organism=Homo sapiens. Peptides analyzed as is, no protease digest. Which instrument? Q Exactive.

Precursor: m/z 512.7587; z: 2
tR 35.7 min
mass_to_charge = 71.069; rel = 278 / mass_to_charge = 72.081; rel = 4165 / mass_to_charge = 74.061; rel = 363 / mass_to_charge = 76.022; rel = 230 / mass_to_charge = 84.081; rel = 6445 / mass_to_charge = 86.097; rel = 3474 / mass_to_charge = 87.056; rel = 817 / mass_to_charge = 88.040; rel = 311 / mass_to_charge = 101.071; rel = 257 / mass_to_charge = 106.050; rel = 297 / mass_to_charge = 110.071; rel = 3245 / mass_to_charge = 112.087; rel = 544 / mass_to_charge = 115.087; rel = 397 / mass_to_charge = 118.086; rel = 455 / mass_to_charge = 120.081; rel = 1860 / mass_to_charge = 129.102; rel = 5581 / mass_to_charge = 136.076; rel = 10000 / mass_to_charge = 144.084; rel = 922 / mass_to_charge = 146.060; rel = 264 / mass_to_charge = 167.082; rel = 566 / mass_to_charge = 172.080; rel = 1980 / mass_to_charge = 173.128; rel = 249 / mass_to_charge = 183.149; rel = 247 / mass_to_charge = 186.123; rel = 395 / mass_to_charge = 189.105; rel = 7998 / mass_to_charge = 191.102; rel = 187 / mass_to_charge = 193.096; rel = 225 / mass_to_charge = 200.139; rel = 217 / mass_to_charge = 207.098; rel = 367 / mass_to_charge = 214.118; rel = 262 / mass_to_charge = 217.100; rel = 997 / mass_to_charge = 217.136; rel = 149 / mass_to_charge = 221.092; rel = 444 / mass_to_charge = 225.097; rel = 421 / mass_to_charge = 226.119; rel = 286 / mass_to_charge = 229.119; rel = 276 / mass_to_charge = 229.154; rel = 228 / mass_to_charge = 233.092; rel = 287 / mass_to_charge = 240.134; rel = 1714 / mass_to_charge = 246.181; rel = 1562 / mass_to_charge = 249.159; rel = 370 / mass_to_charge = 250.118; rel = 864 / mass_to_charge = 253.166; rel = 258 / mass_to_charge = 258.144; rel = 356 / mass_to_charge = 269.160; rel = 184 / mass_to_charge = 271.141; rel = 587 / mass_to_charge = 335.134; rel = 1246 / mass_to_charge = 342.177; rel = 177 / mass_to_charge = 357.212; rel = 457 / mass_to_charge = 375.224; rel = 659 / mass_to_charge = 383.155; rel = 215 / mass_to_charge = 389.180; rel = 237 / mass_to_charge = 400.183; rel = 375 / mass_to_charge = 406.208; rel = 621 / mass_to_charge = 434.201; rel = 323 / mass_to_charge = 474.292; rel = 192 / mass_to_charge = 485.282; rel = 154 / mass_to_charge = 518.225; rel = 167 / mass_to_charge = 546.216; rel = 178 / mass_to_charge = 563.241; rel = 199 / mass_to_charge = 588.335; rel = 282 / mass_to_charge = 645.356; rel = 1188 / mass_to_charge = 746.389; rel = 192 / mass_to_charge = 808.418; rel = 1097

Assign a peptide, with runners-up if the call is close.
CLYGNVEKV (99%)

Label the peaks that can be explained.
72.081 → V immonium
76.022 → a1
84.081 → K-17 immonium
86.097 → L/I immonium
87.056 → N immonium
118.086 → y1
136.076 → Y immonium
186.123 → internal-NV-28
189.105 → a2
193.096 → internal-YG-28
214.118 → internal-NV
217.100 → b2
221.092 → internal-YG
229.119 → internal-VE
229.154 → y2-17
240.134 → internal-EK-18
246.181 → y2
258.144 → internal-EK
271.141 → internal-GNV
335.134 → internal-YGN
357.212 → y3-18
375.224 → y3
400.183 → internal-GNVE
434.201 → internal-YGNV
474.292 → y4
588.335 → y5
645.356 → y6
808.418 → y7

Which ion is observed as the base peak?
m/z 136.076 = Y immonium; the immonium ion of tyrosine.

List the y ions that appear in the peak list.
y1, y2, y3, y4, y5, y6 and y7.

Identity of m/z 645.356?
m/z 645.356, ion y6, the last 6 residues (GNVEKV), charge 1+.